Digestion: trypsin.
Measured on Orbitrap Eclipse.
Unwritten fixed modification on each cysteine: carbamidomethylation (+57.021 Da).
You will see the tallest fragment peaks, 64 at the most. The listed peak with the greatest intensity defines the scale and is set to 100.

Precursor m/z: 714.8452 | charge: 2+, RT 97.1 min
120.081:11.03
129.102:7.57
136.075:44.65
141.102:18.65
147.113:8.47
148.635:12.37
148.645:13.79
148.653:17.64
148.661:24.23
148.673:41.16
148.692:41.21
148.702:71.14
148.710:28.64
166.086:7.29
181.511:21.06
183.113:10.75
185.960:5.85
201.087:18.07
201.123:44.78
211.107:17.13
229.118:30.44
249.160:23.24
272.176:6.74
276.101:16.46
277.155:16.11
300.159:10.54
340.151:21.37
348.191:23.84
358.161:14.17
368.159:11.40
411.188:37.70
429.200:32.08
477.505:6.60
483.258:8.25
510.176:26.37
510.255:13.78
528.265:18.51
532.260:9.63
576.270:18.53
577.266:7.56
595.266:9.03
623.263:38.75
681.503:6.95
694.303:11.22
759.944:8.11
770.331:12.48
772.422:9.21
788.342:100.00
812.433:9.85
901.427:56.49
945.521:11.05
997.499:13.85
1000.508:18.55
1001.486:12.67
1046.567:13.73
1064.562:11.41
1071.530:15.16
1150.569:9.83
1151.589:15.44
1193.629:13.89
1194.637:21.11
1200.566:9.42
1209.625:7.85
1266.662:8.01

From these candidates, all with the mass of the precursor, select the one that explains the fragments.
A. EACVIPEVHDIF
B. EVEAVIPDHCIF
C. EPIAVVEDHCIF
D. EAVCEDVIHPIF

Candidate B, EVEAVIPDHCIF. How many b and y ions does each candidate match? 2 for A, 11 for B, 2 for C and 3 for D.

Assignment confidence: very high, 99%
Annotation: 120.081 = imm(F), 166.086 = y1+, 201.123 = a2+, 211.107 = b2-H2O+, 229.118 = b2+, 340.151 = b3-H2O+, 358.161 = b3+, 411.188 = b4-H2O+, 429.200 = b4+, 510.176 = internal PDHC, 510.255 = b5-H2O+, 528.265 = b5+, 576.270 = y4+, 623.263 = internal PDHCI, 770.331 = y6-H2O+, 788.342 = y6+, 901.427 = y7+, 1000.508 = y8+, 1071.530 = y9+, 1200.566 = y10+